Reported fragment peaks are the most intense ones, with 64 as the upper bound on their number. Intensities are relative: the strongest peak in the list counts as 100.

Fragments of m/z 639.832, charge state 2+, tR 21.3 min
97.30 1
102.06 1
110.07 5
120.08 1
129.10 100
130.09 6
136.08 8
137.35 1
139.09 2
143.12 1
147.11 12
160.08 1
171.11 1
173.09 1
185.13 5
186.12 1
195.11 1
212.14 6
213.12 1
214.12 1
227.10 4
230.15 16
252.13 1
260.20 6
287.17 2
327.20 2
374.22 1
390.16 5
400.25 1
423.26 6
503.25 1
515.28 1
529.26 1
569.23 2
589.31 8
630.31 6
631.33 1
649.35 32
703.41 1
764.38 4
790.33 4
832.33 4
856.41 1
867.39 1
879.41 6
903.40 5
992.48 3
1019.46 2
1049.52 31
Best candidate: TKGLDDPEYLK (secure)
Modified residues: none; Molecular formula: C57H91N13O20; Calculated monoisotopic mass: 1277.6503 Da; Matched intensity: 87%; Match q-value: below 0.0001; From protein: Enantioselective peptide amidase (CCNA_02558, A0A0H3C9E2); Residues: 406-416; Residues whose order the peaks leave open: P7-E8
Annotated peaks: 102.06: Imm-E | 129.10: y1-H2O | 130.09: y1-NH3 | 136.08: Imm-Y | 143.12: int(GL-CO) | 147.11: y1 | 171.11: int(GL) | 186.12: int(KG) | 212.14: b2-H2O | 213.12: b2-NH3 | 227.10: int(PE) | 230.15: b2 | 260.20: y2 | 287.17: b3 | 390.16: int(PEY) | 400.25: b4 | 423.26: y3 | 503.25: int(PEYL) | 515.28: b5 | 589.31: y10++ | 630.31: b6 | 631.33: prec-NH3++ | 649.35: y5 | 764.38: y6 | 856.41: b8 | 879.41: y7 | 992.48: y8 | 1019.46: b9 | 1049.52: y9

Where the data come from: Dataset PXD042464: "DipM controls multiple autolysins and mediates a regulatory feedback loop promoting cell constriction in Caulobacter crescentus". The analysed material came from Caulobacter vibrioides. Digestion: trypsin. Precursors were fragmented using HCD; instrument: Q Exactive Plus.